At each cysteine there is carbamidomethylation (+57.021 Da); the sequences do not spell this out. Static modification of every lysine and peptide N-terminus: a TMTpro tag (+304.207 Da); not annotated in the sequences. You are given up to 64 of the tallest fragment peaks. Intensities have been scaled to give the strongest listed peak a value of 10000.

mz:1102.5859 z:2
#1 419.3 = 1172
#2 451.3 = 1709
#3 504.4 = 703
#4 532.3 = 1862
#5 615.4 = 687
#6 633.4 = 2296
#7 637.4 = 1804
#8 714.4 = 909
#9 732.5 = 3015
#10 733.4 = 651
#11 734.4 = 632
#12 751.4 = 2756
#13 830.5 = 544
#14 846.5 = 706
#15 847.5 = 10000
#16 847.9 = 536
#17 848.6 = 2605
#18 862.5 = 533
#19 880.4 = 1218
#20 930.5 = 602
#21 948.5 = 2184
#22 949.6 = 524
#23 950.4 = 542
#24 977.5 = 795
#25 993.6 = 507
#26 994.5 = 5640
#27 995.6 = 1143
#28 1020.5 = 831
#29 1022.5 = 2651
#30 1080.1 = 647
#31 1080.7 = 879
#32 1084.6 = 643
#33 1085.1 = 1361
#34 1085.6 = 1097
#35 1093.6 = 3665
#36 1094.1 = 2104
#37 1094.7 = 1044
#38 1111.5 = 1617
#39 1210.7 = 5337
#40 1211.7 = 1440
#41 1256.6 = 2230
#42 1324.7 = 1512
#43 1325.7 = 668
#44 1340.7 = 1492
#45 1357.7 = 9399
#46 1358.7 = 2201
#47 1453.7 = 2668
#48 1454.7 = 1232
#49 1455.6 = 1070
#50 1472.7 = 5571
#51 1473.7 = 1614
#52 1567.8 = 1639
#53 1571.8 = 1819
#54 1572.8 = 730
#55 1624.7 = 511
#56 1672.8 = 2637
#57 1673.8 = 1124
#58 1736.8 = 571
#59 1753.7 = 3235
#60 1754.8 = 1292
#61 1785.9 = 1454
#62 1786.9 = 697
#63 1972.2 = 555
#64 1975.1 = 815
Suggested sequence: NLTVDTYVNENGEK, very high
Elemental formula: C83[13C]14H156N20[15N]4O33; Theoretical neutral mass: 2203.1618 Da; Explained intensity: 79%; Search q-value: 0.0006; Neutral mass: 2203.157 Da
Fragment matches:
mz,ion
451.3,y1
637.4,y3
751.4,y4
880.4,y5
994.5,y6
1256.6,y8
1357.7,y9
1472.7,y10
1571.8,y11
1672.8,y12
1785.9,y13
419.3,b1
532.3,b2
633.4,b3
732.5,b4
847.5,b5
948.5,b6
1111.5,b7
1210.7,b8
1324.7,b9
1453.7,b10
1567.8,b11
1624.7,b12
1753.7,b13
862.5,y5-18
977.5,y6-17
1340.7,y9-17
615.4,b3-18
714.4,b4-18
830.5,b5-17
930.5,b6-18
1736.8,b13-17
504.4,a2
949.6,b6 isotope
995.6,y6 isotope
1211.7,b8 isotope
1325.7,b9 isotope
1358.7,y9 isotope
1473.7,y10 isotope
1572.8,y11 isotope
1673.8,y12 isotope
1754.8,b13 isotope
1786.9,y13 isotope

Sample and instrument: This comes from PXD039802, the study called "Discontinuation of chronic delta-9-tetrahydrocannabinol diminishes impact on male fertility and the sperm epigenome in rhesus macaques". Derived from Macaca mulatta. Experimental condition: run type: fraction series; material: seminal fluid; mixed conditions: pre-THC, moderate THC, heavy THC and post-discontinuation samples plus pooled reference. Digestion: trypsin. Spectra from Orbitrap Fusion. Fragment m/z values are accurate only to about 0.5.